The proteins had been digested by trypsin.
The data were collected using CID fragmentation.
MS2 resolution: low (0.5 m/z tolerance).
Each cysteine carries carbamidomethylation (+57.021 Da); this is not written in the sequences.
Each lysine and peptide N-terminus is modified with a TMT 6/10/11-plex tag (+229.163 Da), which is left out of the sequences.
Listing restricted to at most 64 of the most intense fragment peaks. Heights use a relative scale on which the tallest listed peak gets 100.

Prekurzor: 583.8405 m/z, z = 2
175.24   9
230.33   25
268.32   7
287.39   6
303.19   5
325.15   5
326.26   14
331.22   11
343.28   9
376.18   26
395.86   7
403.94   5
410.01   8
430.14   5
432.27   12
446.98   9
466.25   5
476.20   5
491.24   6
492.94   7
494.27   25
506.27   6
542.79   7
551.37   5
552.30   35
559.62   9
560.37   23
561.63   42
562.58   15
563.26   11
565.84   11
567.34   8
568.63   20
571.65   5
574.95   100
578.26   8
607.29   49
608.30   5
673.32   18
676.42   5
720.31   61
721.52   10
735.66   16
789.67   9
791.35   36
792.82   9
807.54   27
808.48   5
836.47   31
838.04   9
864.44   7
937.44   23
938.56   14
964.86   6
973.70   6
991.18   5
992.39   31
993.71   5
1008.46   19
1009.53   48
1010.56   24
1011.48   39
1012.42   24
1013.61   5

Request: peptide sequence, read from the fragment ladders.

Precursor m/z 583.8405, charge 2+, neutral mass 1165.666 Da.

y series from the C-terminal end, starting value H2O + H+ (19.018):
y1 175.24: +156.22 = R
y ion 446.98: +271.74 = a gap, left open
y ion 560.37: +113.39 = L/I
y ion 673.32: +112.95 = L/I
y ion 836.47: +163.15 = Y
Subtract the last y ion from the whole peptide (MH+): 330.20 = T with the terminal +229.16

Reading the b ions from the N-terminus, with a proton (1.007) as the start:
b1 331.22: +330.21 = T with the terminal +229.16
b2 494.27: +163.05 = Y
b3 607.29: +113.02 = L/I
b4 720.31: +113.02 = L/I
b5 807.54: +87.23 = S
b6 864.44: +56.90 = G
b7 992.39: +127.95 = Q
What remains between the final b ion and the whole peptide (MH+, less water)? 156.27 = R

Calculated mass 1165.666 Da; matched peptide TYLISGQR. Caveat: nothing in these steps tells L from I.

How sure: 99%
Peak annotations: y1 = 175.24, y4 = 446.98, y5 = 560.37, y6 = 673.32, y7 = 836.47, b1 = 331.22, b2 = 494.27, b3 = 607.29, b4 = 720.31, b5 = 807.54, b6 = 864.44, b7 = 992.39, y4-NH3 = 430.14, b2-H2O = 476.20, a2 = 466.25, prec-H2O++ = 574.95, b3 iso1 = 608.30, b5 iso1 = 808.48